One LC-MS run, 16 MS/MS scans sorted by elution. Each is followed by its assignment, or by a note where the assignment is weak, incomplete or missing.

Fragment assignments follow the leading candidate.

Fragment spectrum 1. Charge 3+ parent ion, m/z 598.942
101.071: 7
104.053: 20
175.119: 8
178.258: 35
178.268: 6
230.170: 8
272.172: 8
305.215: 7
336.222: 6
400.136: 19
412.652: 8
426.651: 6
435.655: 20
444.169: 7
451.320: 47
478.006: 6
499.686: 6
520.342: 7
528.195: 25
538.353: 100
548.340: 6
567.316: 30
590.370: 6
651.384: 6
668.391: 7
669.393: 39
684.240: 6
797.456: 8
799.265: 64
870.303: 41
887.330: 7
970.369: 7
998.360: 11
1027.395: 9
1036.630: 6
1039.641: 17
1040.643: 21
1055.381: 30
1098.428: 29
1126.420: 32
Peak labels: {"104.053": "M immonium", "305.215": "cleaved tag", "451.320": "y1", "651.384": "y3-18", "669.393": "y3", "797.456": "y5", "970.369": "a5", "998.360": "b5", "1055.381": "b6", "1098.428": "a7", "1126.420": "b7"}
Proposed peptides:
1. [+304.2071]-DDFMM[+15.9949]GASMK[+304.2071], carrying a calcium ion in place of two protons (+37.947 Da) at an undetermined site [speculative]
2. [+304.2071]-DDFM[+15.9949]MGASMK[+304.2071] with a calcium ion in place of two protons (+37.947 Da) (unlocalised) [speculative]
Neutral mass: 1793.804 Da

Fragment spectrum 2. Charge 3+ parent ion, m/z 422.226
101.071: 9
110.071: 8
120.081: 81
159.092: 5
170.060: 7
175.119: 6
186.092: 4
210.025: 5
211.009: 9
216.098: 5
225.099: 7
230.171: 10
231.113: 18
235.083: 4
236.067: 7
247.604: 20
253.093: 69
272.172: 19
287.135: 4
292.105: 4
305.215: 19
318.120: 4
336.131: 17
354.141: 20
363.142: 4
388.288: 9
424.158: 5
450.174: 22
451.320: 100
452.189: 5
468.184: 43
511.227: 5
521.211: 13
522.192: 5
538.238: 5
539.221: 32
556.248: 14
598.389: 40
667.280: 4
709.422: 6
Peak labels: {"101.071": "Q immonium", "110.071": "H immonium", "120.081": "F immonium", "216.098": "int. TN", "225.099": "a2", "235.083": "b2-18", "253.093": "b2", "287.135": "int. TNA", "305.215": "cleaved tag", "336.131": "b3-18", "354.141": "b3", "450.174": "b4-18", "451.320": "y1", "468.184": "b4", "511.227": "a5", "521.211": "b5-18", "522.192": "b5-17", "539.221": "b5", "598.389": "y2", "667.280": "b6", "709.422": "y3-17"}
Proposed peptides:
1. DHTNAQFK[+304.2071] [firm]
Mods: a TMTpro tag on K8; Elemental formula: C49[13C]7H86N14[15N]2O17; Theoretical neutral mass: 1263.6532 Da; Species: Mus musculus; Neutral mass: 1263.656 Da; Residues whose order the peaks leave open: D1-H2

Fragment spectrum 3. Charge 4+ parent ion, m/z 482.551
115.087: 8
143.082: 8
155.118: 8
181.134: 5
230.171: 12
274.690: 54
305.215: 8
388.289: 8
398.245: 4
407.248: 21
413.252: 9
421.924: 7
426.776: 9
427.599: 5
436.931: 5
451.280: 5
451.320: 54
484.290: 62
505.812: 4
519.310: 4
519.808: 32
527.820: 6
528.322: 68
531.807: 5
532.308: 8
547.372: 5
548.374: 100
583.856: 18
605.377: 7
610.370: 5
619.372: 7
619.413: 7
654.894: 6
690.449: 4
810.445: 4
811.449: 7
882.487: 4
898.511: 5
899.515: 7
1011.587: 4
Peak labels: {"115.087": "int. AA-28", "143.082": "int. AA", "274.690": "y2^2", "305.215": "cleaved tag", "413.252": "b6^3", "436.931": "b7^3", "451.320": "y1", "548.374": "y2", "583.856": "b5^2", "610.370": "b6-18^2", "619.372": "b6^2", "619.413": "y3", "654.894": "b7^2", "690.449": "y4"}
Proposed peptides:
1. [+304.2071]-KDDAK[+304.2071]AAAPK[+304.2071] [tentative]
2. K[+304.2071]DDAK[+304.2071]AAAPK[+304.2071] [speculative]
Neutral mass: 1926.175 Da

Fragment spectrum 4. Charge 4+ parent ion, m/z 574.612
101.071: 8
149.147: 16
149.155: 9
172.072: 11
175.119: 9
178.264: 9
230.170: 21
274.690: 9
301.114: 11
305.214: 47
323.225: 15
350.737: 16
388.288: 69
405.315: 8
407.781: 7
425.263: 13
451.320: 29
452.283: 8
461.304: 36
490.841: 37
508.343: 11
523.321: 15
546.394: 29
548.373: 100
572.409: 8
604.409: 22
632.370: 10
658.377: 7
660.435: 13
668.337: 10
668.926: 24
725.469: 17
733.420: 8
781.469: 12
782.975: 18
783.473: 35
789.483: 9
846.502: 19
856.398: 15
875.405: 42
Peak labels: {"274.690": "y2^2", "301.114": "int. NGE", "305.214": "cleaved tag", "451.320": "y1", "490.841": "y3^2", "546.394": "b2", "548.373": "y2", "604.409": "y5^2", "658.377": "b9^2", "660.435": "b3", "668.926": "y6^2", "725.469": "y7^2", "733.420": "int. K[+304.2071]NGE", "781.469": "y8-17^2", "789.483": "int. ENIK[+304.2071]", "846.502": "b5"}
Proposed peptides:
1. LK[+304.2071]NGELENIK[+304.2071]PK[+304.2071] [firm]
Mods: a TMTpro tag on K2, a TMTpro tag on K10 and a TMTpro tag on K12; Elemental formula: C85[13C]21H182N20[15N]6O28; Theoretical neutral mass: 2294.4144 Da; Species: Mus musculus; Neutral mass: 2294.419 Da; Residues whose order the peaks leave open: L1-K2, G4-E5, N8-I9

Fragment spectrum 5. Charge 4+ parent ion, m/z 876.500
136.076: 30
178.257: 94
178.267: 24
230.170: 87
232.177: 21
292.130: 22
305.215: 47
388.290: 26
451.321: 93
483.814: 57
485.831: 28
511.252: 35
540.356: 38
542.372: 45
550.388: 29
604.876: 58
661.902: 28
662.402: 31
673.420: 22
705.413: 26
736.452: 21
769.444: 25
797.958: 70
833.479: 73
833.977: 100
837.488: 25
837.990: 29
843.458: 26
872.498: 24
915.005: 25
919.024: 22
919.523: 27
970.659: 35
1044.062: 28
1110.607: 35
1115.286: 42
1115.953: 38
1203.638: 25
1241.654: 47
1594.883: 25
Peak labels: {"136.076": "Y immonium", "292.130": "int. YQ", "305.215": "cleaved tag", "451.321": "y1", "483.814": "b3^2", "485.831": "y3^2", "540.356": "b4^2", "542.372": "y4^2", "604.876": "b5^2", "661.902": "b6^2", "662.402": "b6^2 iso1", "673.420": "y6^2", "705.413": "b7^2", "769.444": "b8^2", "797.958": "b9^2", "833.479": "b10^2", "833.977": "b10^2 iso1", "837.488": "y9^2", "837.990": "y9^2 iso1", "915.005": "b11^2", "919.024": "y10^2", "919.523": "y10^2 iso1", "970.659": "y3", "1203.638": "y16-17^2"}
Proposed peptides:
1. [+304.2071]-K[+304.2071]QTIENSQGAYQEAFDISK[+304.2071]K[+304.2071] at M+1 [good]
Mods: a TMTpro tag on the N-terminus, a TMTpro tag on K1, a TMTpro tag on K19 and a TMTpro tag on K20; Elemental formula: C131[13C]28H257N31[15N]8O47; Theoretical neutral mass: 3500.9621 Da; Species: Mus musculus; Neutral mass: 3501.971 Da (M+1 peak); Residues whose order the peaks leave open: K1-T3, Q12-A14, F15-D16, S18-K19

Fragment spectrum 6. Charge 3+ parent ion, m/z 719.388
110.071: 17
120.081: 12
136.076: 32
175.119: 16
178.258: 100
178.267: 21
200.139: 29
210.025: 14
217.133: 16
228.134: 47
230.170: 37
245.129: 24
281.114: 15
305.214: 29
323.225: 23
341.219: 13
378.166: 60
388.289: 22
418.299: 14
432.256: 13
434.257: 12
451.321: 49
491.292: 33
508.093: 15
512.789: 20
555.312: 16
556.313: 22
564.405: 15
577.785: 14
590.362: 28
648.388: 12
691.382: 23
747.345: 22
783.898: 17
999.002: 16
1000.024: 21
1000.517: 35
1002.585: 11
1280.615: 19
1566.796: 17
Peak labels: {"110.071": "H immonium", "305.214": "cleaved tag", "451.321": "y1", "491.292": "b1", "512.789": "y6^2", "564.405": "y2", "590.362": "b2", "747.345": "b10^2", "783.898": "y11^2", "1000.517": "b6-17", "1566.796": "y11"}
Proposed peptides:
1. [+304.2071]-WVPQMADHSDVLK[+304.2071] and a sodium ion in place of a proton (+21.982 Da), position not fixed by the fragments [good]
Species: Mus musculus; Neutral mass: 2155.142 Da

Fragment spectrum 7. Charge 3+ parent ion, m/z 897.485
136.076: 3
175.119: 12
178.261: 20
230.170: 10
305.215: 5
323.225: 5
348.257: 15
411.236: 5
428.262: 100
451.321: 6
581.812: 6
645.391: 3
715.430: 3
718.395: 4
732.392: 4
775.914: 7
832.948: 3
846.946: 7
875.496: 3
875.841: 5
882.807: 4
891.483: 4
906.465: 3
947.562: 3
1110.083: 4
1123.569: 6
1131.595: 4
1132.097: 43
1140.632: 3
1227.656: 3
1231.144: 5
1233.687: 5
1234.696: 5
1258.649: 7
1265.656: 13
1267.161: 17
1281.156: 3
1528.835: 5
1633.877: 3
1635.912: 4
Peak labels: {"175.119": "y1", "305.215": "cleaved tag", "411.236": "y4-17", "428.262": "y4", "581.812": "b5^2", "732.392": "b8^2", "846.946": "b10^2", "891.483": "p-18^3", "1132.097": "b16^2", "1528.835": "y15"}
Proposed peptides:
1. [+304.2071]-K[+304.2071]AC[+57.0215]GDSTLTQITAGLDPVGR plus a sodium ion in place of a proton (+21.982 Da), site not determined [tentative]
Neutral mass: 2689.433 Da

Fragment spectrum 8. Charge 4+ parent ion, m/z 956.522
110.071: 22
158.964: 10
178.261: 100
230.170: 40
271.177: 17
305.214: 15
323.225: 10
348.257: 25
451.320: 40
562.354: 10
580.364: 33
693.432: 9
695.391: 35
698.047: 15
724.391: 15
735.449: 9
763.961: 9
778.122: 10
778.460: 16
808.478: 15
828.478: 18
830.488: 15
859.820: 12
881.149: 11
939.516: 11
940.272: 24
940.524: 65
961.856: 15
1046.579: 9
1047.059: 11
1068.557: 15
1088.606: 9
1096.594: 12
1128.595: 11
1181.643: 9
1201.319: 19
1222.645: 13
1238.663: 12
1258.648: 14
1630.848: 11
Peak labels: {"305.214": "cleaved tag", "451.320": "y1", "562.354": "y2-18", "580.364": "y2", "695.391": "y3", "778.460": "b13-18^2", "808.478": "y4", "881.149": "b20^3", "939.516": "y5", "940.272": "p-64^4", "940.524": "p-64^4 iso1", "961.856": "b22^3", "1068.557": "y6", "1181.643": "y7", "1238.663": "y8"}
Proposed peptides:
1. [+304.2071]-TTRPTGVLLGVSSQK[+304.2071]M[+15.9949]DGMGIEMIDEK[+304.2071] at M+1 [tentative]
2. [+304.2071]-TTRPTGVLLGVSSQK[+304.2071]MDGM[+15.9949]GIEMIDEK[+304.2071] at M+1 [speculative]
3. [+304.2071]-TTRP[+15.9949]TGVLLGVSSQK[+304.2071]MDGMGIEMIDEK[+304.2071] at M+1 [speculative]
Species: Mus musculus; Neutral mass: 3822.059 Da (M+1 peak)

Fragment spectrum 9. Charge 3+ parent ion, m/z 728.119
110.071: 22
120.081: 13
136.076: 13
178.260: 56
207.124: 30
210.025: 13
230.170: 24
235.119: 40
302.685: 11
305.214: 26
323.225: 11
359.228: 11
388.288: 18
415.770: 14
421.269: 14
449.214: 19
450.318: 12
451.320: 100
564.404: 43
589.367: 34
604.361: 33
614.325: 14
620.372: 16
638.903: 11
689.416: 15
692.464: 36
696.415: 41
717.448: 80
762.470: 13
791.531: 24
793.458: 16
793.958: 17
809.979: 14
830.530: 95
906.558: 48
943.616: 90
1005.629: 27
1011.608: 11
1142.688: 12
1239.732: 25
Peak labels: {"110.071": "H immonium", "207.124": "int. PH-28", "235.119": "int. PH", "302.685": "b2^2", "305.214": "cleaved tag", "359.228": "b3^2", "415.770": "b4^2", "449.214": "int. PHVD", "451.320": "y1", "564.404": "y2", "589.367": "b7^2", "604.361": "b2", "620.372": "y8^2", "638.903": "b8^2", "692.464": "y3", "696.415": "b9^2", "717.448": "b3", "791.531": "y4", "809.979": "b11^2", "830.530": "b4", "906.558": "y5", "943.616": "b5", "1005.629": "y6", "1142.688": "y7", "1239.732": "y8"}
Proposed peptides:
1. [+304.2071]-EK[+42.0106]LILPHVDVQLK[+304.2071] [good]
Mods: a TMTpro tag on the N-terminus, acetylation on K2 and a TMTpro tag on K13; Elemental formula: C89[13C]14H174N20[15N]4O26; Theoretical neutral mass: 2181.3382 Da; Species: Mus musculus; Neutral mass: 2181.335 Da; Residues whose order the peaks leave open: E1-K2

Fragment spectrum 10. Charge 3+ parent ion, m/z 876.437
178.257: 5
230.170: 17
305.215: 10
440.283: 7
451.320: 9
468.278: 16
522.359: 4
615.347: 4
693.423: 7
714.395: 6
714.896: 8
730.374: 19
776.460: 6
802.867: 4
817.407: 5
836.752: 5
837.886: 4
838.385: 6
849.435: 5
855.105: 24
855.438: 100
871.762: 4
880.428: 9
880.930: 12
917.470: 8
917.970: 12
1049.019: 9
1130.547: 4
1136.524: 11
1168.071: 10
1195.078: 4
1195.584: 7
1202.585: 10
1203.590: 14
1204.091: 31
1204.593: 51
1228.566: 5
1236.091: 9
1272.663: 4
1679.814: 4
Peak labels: {"305.215": "cleaved tag", "440.283": "a1", "451.320": "y1", "468.278": "b1", "522.359": "y2", "615.347": "b2", "693.423": "y4", "730.374": "b3", "776.460": "y5-64", "817.407": "b4", "855.105": "p-64^3"}
Proposed peptides:
1. [+304.2071]-YFDSFGDLSSASAIM[+15.9949]GNAK[+304.2071] + a sodium ion in place of a proton (+21.982 Da) (site open) [tentative]
Neutral mass: 2626.289 Da

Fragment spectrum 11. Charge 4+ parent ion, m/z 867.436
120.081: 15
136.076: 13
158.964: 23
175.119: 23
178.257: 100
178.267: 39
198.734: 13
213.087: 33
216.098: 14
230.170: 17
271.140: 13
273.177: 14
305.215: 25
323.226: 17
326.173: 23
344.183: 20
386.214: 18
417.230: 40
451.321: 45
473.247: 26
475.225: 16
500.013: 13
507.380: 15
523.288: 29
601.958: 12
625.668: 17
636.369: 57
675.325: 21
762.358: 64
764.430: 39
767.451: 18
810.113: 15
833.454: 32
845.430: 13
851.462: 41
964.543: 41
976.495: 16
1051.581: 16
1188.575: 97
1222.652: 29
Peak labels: {"175.119": "y1", "213.087": "int. PD", "216.098": "int. QS", "271.140": "int. AAQ", "305.215": "cleaved tag", "326.173": "int. PDL", "386.214": "y3", "473.247": "y4", "523.288": "b2", "636.369": "b3", "675.325": "y6", "762.358": "y7", "764.430": "b4", "833.454": "b5-18", "851.462": "b5", "964.543": "b6", "976.495": "y9", "1051.581": "b7", "1188.575": "y11"}
Proposed peptides:
1. [+304.2071]-SMLQSLSQNPDLAAQM[+15.9949]QNPDTLSAMSNPR at M+1 [fair]
2. [+304.2071]-SMLQSLSQNPDLAAQM[+15.9949]QN[+0.9840]PDTLSAMSNPR [speculative]
Neutral mass: 3465.715 Da (M+1 peak)

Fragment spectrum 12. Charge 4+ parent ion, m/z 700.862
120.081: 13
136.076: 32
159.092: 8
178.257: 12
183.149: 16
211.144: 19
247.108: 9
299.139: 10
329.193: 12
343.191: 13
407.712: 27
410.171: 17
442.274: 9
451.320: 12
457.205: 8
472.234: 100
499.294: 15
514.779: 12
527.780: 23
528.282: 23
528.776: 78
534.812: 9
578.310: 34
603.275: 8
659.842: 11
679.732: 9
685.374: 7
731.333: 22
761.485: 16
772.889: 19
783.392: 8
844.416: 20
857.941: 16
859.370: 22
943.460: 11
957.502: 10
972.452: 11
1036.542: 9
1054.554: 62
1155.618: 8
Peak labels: {"136.076": "Y immonium", "159.092": "W immonium", "183.149": "int. PL-28", "211.144": "int. PL", "343.191": "b3^2", "407.712": "b4^2", "442.274": "b1", "472.234": "b5^2", "499.294": "b2", "528.776": "b6^2", "578.310": "b7^2", "603.275": "y5-64", "659.842": "b8^2", "685.374": "b3", "731.333": "y6-64", "844.416": "y7-64", "943.460": "b5", "957.502": "y8-64", "1054.554": "y9-64", "1155.618": "b7"}
Proposed peptides:
1. [+304.2071]-HGWEELVYYTVPLIQEM[+15.9949]ESR at M+1 [tentative]
Neutral mass: 2799.419 Da (M+1 peak)

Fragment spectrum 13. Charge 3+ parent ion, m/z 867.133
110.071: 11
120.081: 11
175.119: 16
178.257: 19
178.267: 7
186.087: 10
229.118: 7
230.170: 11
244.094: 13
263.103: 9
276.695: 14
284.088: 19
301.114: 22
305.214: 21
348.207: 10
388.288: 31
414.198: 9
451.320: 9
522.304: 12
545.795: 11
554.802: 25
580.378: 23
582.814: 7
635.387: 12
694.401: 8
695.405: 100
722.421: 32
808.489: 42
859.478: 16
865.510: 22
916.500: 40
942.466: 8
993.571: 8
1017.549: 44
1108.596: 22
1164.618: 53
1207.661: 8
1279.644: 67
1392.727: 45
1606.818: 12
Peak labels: {"110.071": "H immonium", "120.081": "F immonium", "175.119": "y1", "186.087": "int. GQ", "229.118": "int. DL", "244.094": "int. QD", "263.103": "int. FD", "301.114": "int. GQD", "305.214": "cleaved tag", "348.207": "b3^2", "414.198": "int. DLGQ", "522.304": "y4", "545.795": "b7-18^2", "554.802": "b7^2", "580.378": "b2", "582.814": "y10^2", "635.387": "y5", "695.405": "b3", "722.421": "y6", "808.489": "b4", "859.478": "y7", "865.510": "b5", "916.500": "y8", "993.571": "b6", "1017.549": "y9", "1108.596": "b7", "1164.618": "y10", "1207.661": "b8", "1279.644": "y11", "1392.727": "y12", "1606.818": "y14"}
Proposed peptides:
1. K[+304.2071]FDLGQDVIDFTGHSLALYR [firm]
Mods: a TMTpro tag on K1; Elemental formula: C113[13C]7H184N28[15N]2O34; Theoretical neutral mass: 2598.3767 Da; Species: Mus musculus; Neutral mass: 2598.377 Da; Residues whose order the peaks leave open: K1-F2, A17-Y19

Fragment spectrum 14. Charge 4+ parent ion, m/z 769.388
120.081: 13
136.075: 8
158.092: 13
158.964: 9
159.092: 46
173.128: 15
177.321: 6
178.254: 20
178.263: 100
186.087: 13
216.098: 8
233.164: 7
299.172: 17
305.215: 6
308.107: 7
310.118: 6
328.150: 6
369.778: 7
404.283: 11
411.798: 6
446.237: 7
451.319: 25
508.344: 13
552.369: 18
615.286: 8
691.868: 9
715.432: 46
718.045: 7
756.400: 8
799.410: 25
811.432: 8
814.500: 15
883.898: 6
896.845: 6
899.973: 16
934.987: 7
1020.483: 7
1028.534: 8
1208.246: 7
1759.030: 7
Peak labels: {"120.081": "F immonium", "136.075": "Y immonium", "158.092": "a2", "159.092": "W immonium", "186.087": "b2", "216.098": "int. SQ", "299.172": "b3", "305.215": "cleaved tag", "308.107": "int. FC[+57.0215]", "446.237": "b4", "451.319": "y1", "552.369": "y2", "691.868": "y9^2", "715.432": "y3", "799.410": "y11^2", "814.500": "y4", "934.987": "y14^2", "1020.483": "b9"}
Proposed peptides:
1. NALFC[+57.0215]LETAWASISQSQESHVYTK[+304.2071] [good]
Mods: carbamidomethylation on C5 and a TMTpro tag on K24; Elemental formula: C130[13C]7H209N33[15N]2O43S; Theoretical neutral mass: 3073.5140 Da; Species: Mus musculus; Neutral mass: 3073.523 Da; Residues whose order the peaks leave open: N1-A2, C5-A9, A11-I13, S14-Q15, S16-H20

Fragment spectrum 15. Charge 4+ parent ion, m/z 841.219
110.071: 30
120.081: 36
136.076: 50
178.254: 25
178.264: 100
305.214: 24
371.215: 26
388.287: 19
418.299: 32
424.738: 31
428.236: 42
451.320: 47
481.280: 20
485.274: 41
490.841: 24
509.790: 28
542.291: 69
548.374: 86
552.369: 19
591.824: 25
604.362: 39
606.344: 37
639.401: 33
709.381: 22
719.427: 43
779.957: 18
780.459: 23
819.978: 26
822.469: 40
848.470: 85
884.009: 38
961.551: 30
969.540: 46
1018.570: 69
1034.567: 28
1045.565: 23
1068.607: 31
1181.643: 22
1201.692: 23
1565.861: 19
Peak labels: {"120.081": "F immonium", "136.076": "Y immonium", "305.214": "cleaved tag", "451.320": "y1", "490.841": "y3^2", "548.374": "y2", "606.344": "b3", "719.427": "b4", "819.978": "y8^2", "848.470": "b5", "884.009": "y9^2", "961.551": "b6", "1018.570": "b7", "1034.567": "y12^2", "1181.643": "b8"}
Proposed peptides:
1. [+304.2071]-ETAIELGYLTAEQFD[-18.0106]EWVK[+304.2071]PK[+304.2071] [tentative]
2. [+304.2071]-ETAIELGYLTAEQFDE[-18.0106]WVK[+304.2071]PK[+304.2071] [speculative]
Neutral mass: 3360.847 Da

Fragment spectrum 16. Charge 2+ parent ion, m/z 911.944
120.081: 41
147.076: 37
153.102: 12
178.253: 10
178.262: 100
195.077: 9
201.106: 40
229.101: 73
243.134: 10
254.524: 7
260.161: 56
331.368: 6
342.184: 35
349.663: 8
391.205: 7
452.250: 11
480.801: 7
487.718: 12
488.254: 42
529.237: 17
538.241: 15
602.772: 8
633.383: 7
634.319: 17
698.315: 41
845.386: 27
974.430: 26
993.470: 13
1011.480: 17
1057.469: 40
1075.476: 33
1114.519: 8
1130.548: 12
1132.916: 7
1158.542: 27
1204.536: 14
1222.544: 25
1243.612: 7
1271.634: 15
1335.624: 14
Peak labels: {"120.081": "F immonium", "147.076": "y1", "201.106": "int. PM-28", "229.101": "int. PM", "243.134": "y2-17", "260.161": "y2", "342.184": "int. LPM", "391.205": "y3", "452.250": "b1", "488.254": "y4", "634.319": "b3-64", "698.315": "b3", "845.386": "b4", "974.430": "b5", "1011.480": "b6-64", "1057.469": "b6-18", "1075.476": "b6", "1158.542": "b7-64", "1204.536": "b7-18", "1222.544": "b7", "1271.634": "b8-64", "1335.624": "b8"}
Proposed peptides:
1. [+304.2071]-M[+15.9949]MDFETFLPMLQ [good]
2. [+304.2071]-MM[+15.9949]DFETFLPMLQ [speculative]
Mods: a TMTpro tag on the N-terminus and oxidation on M1; Elemental formula: C76[13C]7H128N14[15N]2O23S3; Theoretical neutral mass: 1821.8676 Da; Species: Mus musculus; Neutral mass: 1821.873 Da; Residues whose order the peaks leave open: M2-D3

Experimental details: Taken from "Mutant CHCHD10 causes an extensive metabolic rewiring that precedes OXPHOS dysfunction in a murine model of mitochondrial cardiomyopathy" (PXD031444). Species sampled: Mus musculus. Recorded for this sample: material: heart. Proteins were subjected to digestion with trypsin. The measurements used Orbitrap Fusion Lumos as the mass spectrometer and HCD for fragmentation.